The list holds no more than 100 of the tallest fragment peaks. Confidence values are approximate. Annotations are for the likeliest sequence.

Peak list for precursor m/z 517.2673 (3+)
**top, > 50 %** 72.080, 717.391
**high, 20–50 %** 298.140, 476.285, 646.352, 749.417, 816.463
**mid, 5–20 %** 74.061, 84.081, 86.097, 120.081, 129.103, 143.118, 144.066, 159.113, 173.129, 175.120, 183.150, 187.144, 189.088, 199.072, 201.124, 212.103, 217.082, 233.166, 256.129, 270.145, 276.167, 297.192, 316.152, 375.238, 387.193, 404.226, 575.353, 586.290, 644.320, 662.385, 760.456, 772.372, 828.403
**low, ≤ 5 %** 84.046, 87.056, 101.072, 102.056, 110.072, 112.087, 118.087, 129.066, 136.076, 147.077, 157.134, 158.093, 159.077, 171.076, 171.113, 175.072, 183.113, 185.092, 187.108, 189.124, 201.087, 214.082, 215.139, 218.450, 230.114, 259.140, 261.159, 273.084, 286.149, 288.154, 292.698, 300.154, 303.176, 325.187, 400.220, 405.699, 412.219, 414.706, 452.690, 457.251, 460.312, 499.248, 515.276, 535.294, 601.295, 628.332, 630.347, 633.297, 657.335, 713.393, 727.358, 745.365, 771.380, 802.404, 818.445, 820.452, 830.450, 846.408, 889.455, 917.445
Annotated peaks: 175.120 [y1], 276.167 [y2], 375.238 [y3], 476.285 [y4], 575.353 [y5], 662.385 [y6], 749.417 [y7], 820.452 [y8], 212.103 [b3], 325.187 [b4], 412.219 [b5], 499.248 [b6], 158.093 [y1-17], 259.140 [y2-17], 87.056 [a2], 297.192 [a4], 270.145 [ISS-18 internal], 288.154 [ISS internal], 72.080 [imm(V)], 74.061 [imm(T)], 86.097 [imm(L/I)], 112.087 [imm(R-17)]
First choice: GGPISSGSSASSVTVTR (prob. 99%)
Modified residues: none; Monoisotopic mass: 1548.7744 Da; Precursor mass error: +3.7 ppm; Source protein: Prelamin-A/C (LMNA, P02545); Location: 608-624; Taxon: Homo sapiens; Neutral mass: 1548.780 Da

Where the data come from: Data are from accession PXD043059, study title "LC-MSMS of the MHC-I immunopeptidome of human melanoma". organism=Homo sapiens. Experimental condition: extract: MHC class I immunoprecipitated peptides. Was there a digestion step? No, the peptides were measured without protease treatment. Tandem mass spectra were obtained on orbitrap.